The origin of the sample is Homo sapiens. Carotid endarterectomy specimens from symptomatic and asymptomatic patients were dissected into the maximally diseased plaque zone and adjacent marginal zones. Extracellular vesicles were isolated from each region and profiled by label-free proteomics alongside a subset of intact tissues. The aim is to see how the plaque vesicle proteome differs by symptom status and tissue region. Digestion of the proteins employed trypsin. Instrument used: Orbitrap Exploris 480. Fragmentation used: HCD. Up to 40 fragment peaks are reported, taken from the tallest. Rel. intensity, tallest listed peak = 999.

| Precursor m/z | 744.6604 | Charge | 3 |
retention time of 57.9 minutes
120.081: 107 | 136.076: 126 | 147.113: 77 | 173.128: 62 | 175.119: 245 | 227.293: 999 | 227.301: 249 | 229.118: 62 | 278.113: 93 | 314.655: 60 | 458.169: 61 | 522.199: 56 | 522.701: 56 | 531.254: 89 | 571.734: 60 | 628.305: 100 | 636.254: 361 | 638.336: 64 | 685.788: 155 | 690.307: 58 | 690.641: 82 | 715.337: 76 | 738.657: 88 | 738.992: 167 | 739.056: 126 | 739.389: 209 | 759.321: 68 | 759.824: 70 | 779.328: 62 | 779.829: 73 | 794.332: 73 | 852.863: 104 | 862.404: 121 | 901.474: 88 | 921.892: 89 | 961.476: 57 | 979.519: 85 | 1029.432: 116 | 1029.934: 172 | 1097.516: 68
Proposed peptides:
* YGGLHFSDQVEVFSPPGSDR with a calcium ion in place of two protons (+37.947 Da) (unlocalised) 0.90
Protein: Collagen alpha-2(VI) chain (COL6A2, P12110)
Protein positions: 96-115
Precursor neutral mass: 2230.959 Da
Ion assignments:
120.081: immonium F
136.076: immonium Y
175.119: y1
229.118: internal VE
278.113: b3
314.655: y6^2+
458.169: b8^2+
522.199: b9^2+
522.701: b9^2+ isotope
531.254: y5
571.734: b10^2+
628.305: y6
636.254: b11^2+
685.788: b12^2+
690.307: y19^3+
690.641: y19^3+ isotope
715.337: y7
738.657: precursor-H2O^3+
738.992: precursor-NH3^3+
759.321: b13^2+
759.824: b13^2+ isotope
779.328: y14^2+
779.829: y14^2+ isotope
794.332: b14-NH3^2+
852.863: y15^2+
862.404: y8
961.476: y9
1029.432: b19^2+
1029.934: b19^2+ isotope